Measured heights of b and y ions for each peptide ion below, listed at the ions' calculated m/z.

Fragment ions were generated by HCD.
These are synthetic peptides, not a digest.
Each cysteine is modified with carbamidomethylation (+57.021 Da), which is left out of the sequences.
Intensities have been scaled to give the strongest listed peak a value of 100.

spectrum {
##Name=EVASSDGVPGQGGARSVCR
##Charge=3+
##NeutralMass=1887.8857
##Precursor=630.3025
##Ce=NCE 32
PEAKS
m_z: 175.119, y: 4, label: y1
m_z: 229.118, y: 13, label: b2
m_z: 300.155, y: 3, label: b3
m_z: 431.719, y: 1, label: y8 2+
m_z: 524.259, y: 3, label: y10 2+
m_z: 572.786, y: 100, label: y11 2+
m_z: 622.320, y: 6, label: y12 2+
m_z: 650.831, y: 56, label: y13 2+
m_z: 708.344, y: 22, label: y14 2+
m_z: 751.860, y: 28, label: y15 2+
m_z: 795.376, y: 33, label: y16 2+
m_z: 830.895, y: 43, label: y17 2+
m_z: 1144.564, y: 2, label: y11
}

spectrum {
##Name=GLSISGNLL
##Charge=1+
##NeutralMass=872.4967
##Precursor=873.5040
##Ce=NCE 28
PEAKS
m_z: 171.113, y: 9, label: b2
m_z: 245.186, y: 11, label: y2
m_z: 258.145, y: 43, label: b3
m_z: 359.229, y: 7, label: y3
m_z: 371.229, y: 14, label: b4
m_z: 416.250, y: 6, label: y4
m_z: 458.261, y: 28, label: b5
m_z: 503.282, y: 44, label: y5
m_z: 515.282, y: 8, label: b6
m_z: 616.366, y: 22, label: y6
m_z: 629.325, y: 34, label: b7
m_z: 703.398, y: 17, label: y7
m_z: 742.409, y: 100, label: b8
}

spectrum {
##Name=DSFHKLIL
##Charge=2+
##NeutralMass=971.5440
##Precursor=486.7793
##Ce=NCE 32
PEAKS
m_z: 132.102, y: 35, label: y1
m_z: 203.066, y: 16, label: b2
m_z: 245.186, y: 22, label: y2
m_z: 312.216, y: 13, label: y5 2+
m_z: 364.690, y: 28, label: b6 2+
m_z: 385.750, y: 14, label: y6 2+
m_z: 421.232, y: 18, label: b7 2+
m_z: 429.266, y: 8, label: y7 2+
m_z: 486.365, y: 15, label: y4
m_z: 487.194, y: 24, label: b4
m_z: 615.289, y: 53, label: b5
m_z: 623.424, y: 25, label: y5
m_z: 728.373, y: 100, label: b6
m_z: 841.457, y: 20, label: b7
}

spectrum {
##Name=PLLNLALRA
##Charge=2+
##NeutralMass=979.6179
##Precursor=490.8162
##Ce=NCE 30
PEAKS
m_z: 211.144, y: 56, label: b2
m_z: 246.156, y: 3, label: y2
m_z: 324.228, y: 9, label: b3
m_z: 359.240, y: 7, label: y3
m_z: 430.277, y: 22, label: y4
m_z: 438.271, y: 7, label: b4
m_z: 446.292, y: 2, label: b8 2+
m_z: 543.361, y: 18, label: y5
m_z: 551.355, y: 4, label: b5
m_z: 657.404, y: 48, label: y6
m_z: 770.488, y: 100, label: y7
m_z: 883.572, y: 30, label: y8
}

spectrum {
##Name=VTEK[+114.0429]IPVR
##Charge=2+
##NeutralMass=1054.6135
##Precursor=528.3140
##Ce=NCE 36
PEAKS
m_z: 175.119, y: 41, label: y1
m_z: 201.123, y: 16, label: b2
m_z: 274.187, y: 6, label: y2
m_z: 363.735, y: 6, label: y5 2+
m_z: 371.240, y: 100, label: y3
m_z: 484.324, y: 42, label: y4
m_z: 685.388, y: 5, label: b5
m_z: 726.462, y: 55, label: y5
m_z: 855.505, y: 74, label: y6
m_z: 956.552, y: 47, label: y7
}

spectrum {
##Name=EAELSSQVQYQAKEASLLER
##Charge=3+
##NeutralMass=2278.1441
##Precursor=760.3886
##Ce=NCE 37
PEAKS
m_z: 175.119, y: 42, label: y1
m_z: 201.087, y: 81, label: b2
m_z: 304.162, y: 10, label: y2
m_z: 330.130, y: 68, label: b3
m_z: 417.246, y: 17, label: y3
m_z: 443.214, y: 10, label: b4
m_z: 473.272, y: 6, label: y8 2+
m_z: 508.790, y: 3, label: y9 2+
m_z: 530.246, y: 8, label: b5
m_z: 530.330, y: 9, label: y4
m_z: 572.820, y: 4, label: y10 2+
m_z: 617.362, y: 32, label: y5
m_z: 654.351, y: 29, label: y11 2+
m_z: 688.399, y: 70, label: y6
m_z: 718.381, y: 22, label: y12 2+
m_z: 767.915, y: 33, label: y13 2+
m_z: 817.441, y: 91, label: y7
m_z: 831.944, y: 9, label: y14 2+
m_z: 875.460, y: 25, label: y15 2+
m_z: 918.976, y: 40, label: y16 2+
m_z: 945.536, y: 70, label: y8
m_z: 975.518, y: 9, label: y17 2+
m_z: 1016.573, y: 100, label: y9
m_z: 1040.039, y: 4, label: y18 2+
m_z: 1144.632, y: 74, label: y10
m_z: 1307.695, y: 87, label: y11
m_z: 1435.754, y: 49, label: y12
m_z: 1534.822, y: 13, label: y13
}

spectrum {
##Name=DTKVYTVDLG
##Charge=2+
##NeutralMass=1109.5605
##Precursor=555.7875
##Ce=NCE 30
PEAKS
m_z: 189.123, y: 38, label: y2
m_z: 217.082, y: 9, label: b2
m_z: 304.150, y: 8, label: y3
m_z: 345.177, y: 10, label: b3
m_z: 404.216, y: 3, label: b7 2+
m_z: 444.245, y: 29, label: b4
m_z: 461.729, y: 8, label: b8 2+
m_z: 504.266, y: 2, label: y5
m_z: 607.309, y: 23, label: b5
m_z: 708.356, y: 20, label: b6
m_z: 807.425, y: 18, label: b7
m_z: 894.493, y: 3, label: y8
m_z: 922.452, y: 100, label: b8
}

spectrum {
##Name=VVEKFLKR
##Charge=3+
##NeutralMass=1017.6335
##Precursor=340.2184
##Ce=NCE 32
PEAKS
m_z: 175.119, y: 73, label: y1
m_z: 199.144, y: 3, label: b2
m_z: 282.187, y: 5, label: y4 2+
m_z: 303.214, y: 23, label: y2
m_z: 346.234, y: 15, label: y5 2+
m_z: 410.756, y: 7, label: y6 2+
m_z: 416.298, y: 41, label: y3
m_z: 460.290, y: 8, label: y7 2+
m_z: 563.366, y: 100, label: y4
m_z: 691.461, y: 43, label: y5
m_z: 820.504, y: 19, label: y6
}

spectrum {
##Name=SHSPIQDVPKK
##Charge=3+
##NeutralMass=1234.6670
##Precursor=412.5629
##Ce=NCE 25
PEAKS
m_z: 147.113, y: 11, label: y1
m_z: 186.634, y: 4, label: y3 2+
m_z: 225.098, y: 34, label: b2
m_z: 236.168, y: 14, label: y4 2+
m_z: 261.637, y: 6, label: b5 2+
m_z: 275.208, y: 7, label: y2
m_z: 293.682, y: 2, label: y5 2+
m_z: 312.130, y: 28, label: b3
m_z: 325.666, y: 10, label: b6 2+
m_z: 357.711, y: 9, label: y6 2+
m_z: 372.261, y: 100, label: y3
m_z: 383.180, y: 13, label: b7 2+
m_z: 409.183, y: 26, label: b4
m_z: 414.253, y: 3, label: y7 2+
m_z: 462.779, y: 14, label: y8 2+
m_z: 471.329, y: 21, label: y4
m_z: 506.295, y: 30, label: y9 2+
m_z: 522.267, y: 58, label: b5
m_z: 545.288, y: 2, label: b10 2+
m_z: 574.825, y: 1, label: y10 2+
m_z: 586.356, y: 68, label: y5
m_z: 650.326, y: 4, label: b6
m_z: 714.414, y: 33, label: y6
m_z: 765.353, y: 35, label: b7
m_z: 827.499, y: 4, label: y7
m_z: 864.421, y: 2, label: b8
}

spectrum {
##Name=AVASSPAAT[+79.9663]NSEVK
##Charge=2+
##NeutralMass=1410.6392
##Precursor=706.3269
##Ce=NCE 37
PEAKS
m_z: 147.113, y: 32, label: y1
m_z: 171.113, y: 100, label: b2
m_z: 242.150, y: 30, label: b3
m_z: 246.181, y: 14, label: y2
m_z: 329.182, y: 6, label: b4
m_z: 375.224, y: 4, label: y3
m_z: 462.256, y: 13, label: y4
m_z: 498.724, y: 33, label: y9 2+
m_z: 542.240, y: 5, label: y10 2+
m_z: 576.299, y: 23, label: y5
m_z: 828.350, y: 6, label: y7
m_z: 950.398, y: 3, label: b10
m_z: 996.440, y: 26, label: y9
m_z: 1037.430, y: 7, label: b11
m_z: 1083.472, y: 3, label: y10
m_z: 1170.504, y: 3, label: y11
m_z: 1265.541, y: 3, label: b13
}

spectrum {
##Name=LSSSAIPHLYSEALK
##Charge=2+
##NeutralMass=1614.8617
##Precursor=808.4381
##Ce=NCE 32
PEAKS
m_z: 147.113, y: 9, label: y1
m_z: 201.123, y: 6, label: b2
m_z: 260.197, y: 5, label: y2
m_z: 331.234, y: 4, label: y3
m_z: 375.187, y: 1, label: b4
m_z: 446.225, y: 21, label: b5
m_z: 460.277, y: 2, label: y4
m_z: 480.761, y: 7, label: y8 2+
m_z: 529.287, y: 18, label: y9 2+
m_z: 547.309, y: 7, label: y5
m_z: 559.309, y: 3, label: b6
m_z: 585.830, y: 2, label: y10 2+
m_z: 664.864, y: 2, label: y12 2+
m_z: 708.380, y: 2, label: y13 2+
m_z: 710.372, y: 11, label: y6
m_z: 751.896, y: 3, label: y14 2+
m_z: 793.420, y: 2, label: b8
m_z: 823.456, y: 12, label: y7
m_z: 906.504, y: 2, label: b9
m_z: 960.515, y: 8, label: y8
m_z: 1057.568, y: 100, label: y9
m_z: 1069.568, y: 2, label: b10
m_z: 1170.652, y: 7, label: y10
m_z: 1241.689, y: 4, label: y11
m_z: 1285.642, y: 1, label: b12
m_z: 1328.721, y: 3, label: y12
m_z: 1356.679, y: 4, label: b13
m_z: 1415.753, y: 3, label: y13
m_z: 1469.763, y: 1, label: b14
m_z: 1502.785, y: 1, label: y14
}

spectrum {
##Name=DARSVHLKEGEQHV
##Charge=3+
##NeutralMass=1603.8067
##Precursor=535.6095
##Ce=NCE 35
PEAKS
m_z: 118.086, y: 8, label: y1
m_z: 187.071, y: 4, label: b2
m_z: 255.145, y: 45, label: y2
m_z: 333.670, y: 100, label: b6 2+
m_z: 343.172, y: 4, label: b3
m_z: 383.204, y: 3, label: y3
m_z: 390.212, y: 22, label: b7 2+
m_z: 413.706, y: 21, label: y7 2+
m_z: 430.204, y: 6, label: b4
m_z: 454.259, y: 28, label: b8 2+
m_z: 470.248, y: 19, label: y8 2+
m_z: 518.780, y: 18, label: b9 2+
m_z: 529.273, y: 59, label: b5
m_z: 538.778, y: 7, label: y9 2+
m_z: 547.291, y: 5, label: b10 2+
m_z: 569.268, y: 27, label: y5
m_z: 611.812, y: 25, label: b11 2+
m_z: 631.828, y: 3, label: y11 2+
m_z: 666.332, y: 88, label: b6
m_z: 675.842, y: 52, label: b12 2+
m_z: 698.310, y: 40, label: y6
m_z: 744.371, y: 12, label: b13 2+
m_z: 779.416, y: 38, label: b7
m_z: 826.405, y: 40, label: y7
m_z: 907.511, y: 3, label: b8
m_z: 939.489, y: 6, label: y8
}